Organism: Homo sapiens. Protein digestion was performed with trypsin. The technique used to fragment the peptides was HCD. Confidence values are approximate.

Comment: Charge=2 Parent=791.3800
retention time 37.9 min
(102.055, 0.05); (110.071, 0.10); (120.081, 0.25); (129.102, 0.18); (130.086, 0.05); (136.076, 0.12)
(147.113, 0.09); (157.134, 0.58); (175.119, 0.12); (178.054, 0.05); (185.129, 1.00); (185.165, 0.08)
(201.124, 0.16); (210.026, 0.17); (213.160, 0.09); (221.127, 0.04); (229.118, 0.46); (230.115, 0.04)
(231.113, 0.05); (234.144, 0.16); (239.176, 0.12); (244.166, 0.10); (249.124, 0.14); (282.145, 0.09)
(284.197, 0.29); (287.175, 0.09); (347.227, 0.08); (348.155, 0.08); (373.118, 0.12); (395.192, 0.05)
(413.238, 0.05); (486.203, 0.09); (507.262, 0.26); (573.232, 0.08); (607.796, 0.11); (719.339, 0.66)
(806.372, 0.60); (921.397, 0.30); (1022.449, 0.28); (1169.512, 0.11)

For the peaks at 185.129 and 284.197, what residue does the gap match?
The residue matching the gap of 99.068 is valine (V), residue mass 99.068.

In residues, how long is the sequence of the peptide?
14 amino acid residues.

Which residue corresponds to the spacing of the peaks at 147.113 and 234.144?
The difference is 87.031, which corresponds to serine (S), residue mass 87.032.

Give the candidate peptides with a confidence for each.
ALVEFTN[Deamidated]SPDC[Carbamidomethyl]LSK
Match confidence: 99%

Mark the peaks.
ion	m/z
y1+	147.11
y2+	234.14
y3+	347.23
y4+	507.26
y6+	719.34
y7+	806.37
y8+	921.40
y9+	1022.45
y10+	1169.51
b2+	185.13
b3+	284.20
b4+	413.24
y1-H2O+	129.10
y1-NH3+	130.09
a2+	157.13
internal LV-CO	185.17
internal LS	201.12
internal LV	213.16
internal FT-CO	221.13
internal VE	229.12
internal FT-H2O	231.11
internal FT	249.12
internal PDC[Carbamidomethyl]	373.12
internal PDC[Carbamidomethyl]L	486.20
internal PDC[Carbamidomethyl]LS	573.23
Imm-E	102.06
Imm-F	120.08

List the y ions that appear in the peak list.
y1, y2, y3, y4, y6, y7, y8, y9 and y10.

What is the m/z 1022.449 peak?
m/z 1022.449 represents y9+, namely the last 9 residues (TNSPDCLSK), charge 1+.

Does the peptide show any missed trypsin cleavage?
Missed sites: 0.